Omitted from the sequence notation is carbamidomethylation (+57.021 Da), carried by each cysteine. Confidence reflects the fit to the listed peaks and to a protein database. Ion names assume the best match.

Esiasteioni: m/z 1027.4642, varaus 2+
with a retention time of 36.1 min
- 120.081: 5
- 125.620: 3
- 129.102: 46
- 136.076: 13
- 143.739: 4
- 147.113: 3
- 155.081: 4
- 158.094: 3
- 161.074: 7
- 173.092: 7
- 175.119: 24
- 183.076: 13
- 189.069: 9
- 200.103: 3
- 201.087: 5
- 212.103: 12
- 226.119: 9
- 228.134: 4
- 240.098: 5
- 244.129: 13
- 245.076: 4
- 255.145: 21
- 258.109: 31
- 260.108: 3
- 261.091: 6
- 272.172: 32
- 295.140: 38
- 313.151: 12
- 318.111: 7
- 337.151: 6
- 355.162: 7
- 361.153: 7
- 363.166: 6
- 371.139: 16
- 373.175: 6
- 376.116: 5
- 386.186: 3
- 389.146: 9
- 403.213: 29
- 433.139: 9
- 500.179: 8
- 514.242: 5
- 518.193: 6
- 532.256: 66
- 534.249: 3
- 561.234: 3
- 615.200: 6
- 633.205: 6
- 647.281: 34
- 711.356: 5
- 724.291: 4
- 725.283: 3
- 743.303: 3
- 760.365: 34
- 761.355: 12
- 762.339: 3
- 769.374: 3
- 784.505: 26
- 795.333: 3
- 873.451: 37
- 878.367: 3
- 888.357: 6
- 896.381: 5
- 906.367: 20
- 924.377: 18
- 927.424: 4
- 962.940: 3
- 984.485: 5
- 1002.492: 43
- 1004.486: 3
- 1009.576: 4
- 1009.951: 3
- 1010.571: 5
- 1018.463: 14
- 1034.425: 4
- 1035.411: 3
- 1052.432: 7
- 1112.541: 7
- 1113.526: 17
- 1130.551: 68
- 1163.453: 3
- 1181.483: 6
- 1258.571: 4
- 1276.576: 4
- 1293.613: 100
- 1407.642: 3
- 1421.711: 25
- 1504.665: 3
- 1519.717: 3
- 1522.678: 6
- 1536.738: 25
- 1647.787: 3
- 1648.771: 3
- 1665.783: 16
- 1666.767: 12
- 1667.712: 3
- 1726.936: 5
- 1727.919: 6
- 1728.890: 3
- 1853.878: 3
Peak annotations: 136.076 [imm(Y)], 158.094 [y1-NH3], 161.074 [internal-GM-CO], 173.092 [a2], 175.119 [y1], 183.076 [b2-H2O], 189.069 [internal-GM], 201.087 [b2], 240.098 [b3-H2O], 244.129 [internal-DK], 245.076 [internal-ED], 255.145 [y2-NH3], 258.109 [b3], 260.108 [internal-AGM], 261.091 [internal-ME], 272.172 [y2], 318.111 [internal-GME], 355.162 [internal-EDK-H2O], 361.153 [a4], 371.139 [b4-H2O], 373.175 [internal-EDK], 376.116 [internal-MED], 386.186 [y3-NH3], 389.146 [b4], 403.213 [y3], 433.139 [internal-GMED], 500.179 [b5-H2O], 514.242 [y4-H2O], 518.193 [b5], 532.256 [y4], 647.281 [y5], 711.356 [y11^2], 743.303 [b7-H2O], 760.365 [y6], 873.451 [y7], 896.381 [a8], 906.367 [b8-H2O], 924.377 [b8], 927.424 [y15^2], 962.940 [y16^2], 984.485 [y8-H2O], 1002.492 [y8], 1018.463 [p-H2O^2], 1034.425 [b9-H2O], 1035.411 [b9-NH3], 1052.432 [b9], 1112.541 [y9-H2O], 1113.526 [y9-NH3], 1130.551 [y9], 1181.483 [b10], 1293.613 [y10], 1407.642 [b12], 1421.711 [y11], 1504.665 [b13-H2O], 1519.717 [y12-NH3], 1522.678 [b13], 1536.738 [y12], 1665.783 [y13]
Proposed peptide: EAGMEDKYQELLDEMPR (confidence 0.99)
Modifications: none
Molecular formula: C86H136N22O32S2
Monoisotopic mass: 2052.9132 Da
Explained intensity: 75%
Cleavages seen: 16 of 16
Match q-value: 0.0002
Measured neutral mass: 2052.914 Da

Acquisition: Enzyme used for proteolysis: trypsin. MS instrument: Q Exactive HF | fragmentation: HCD.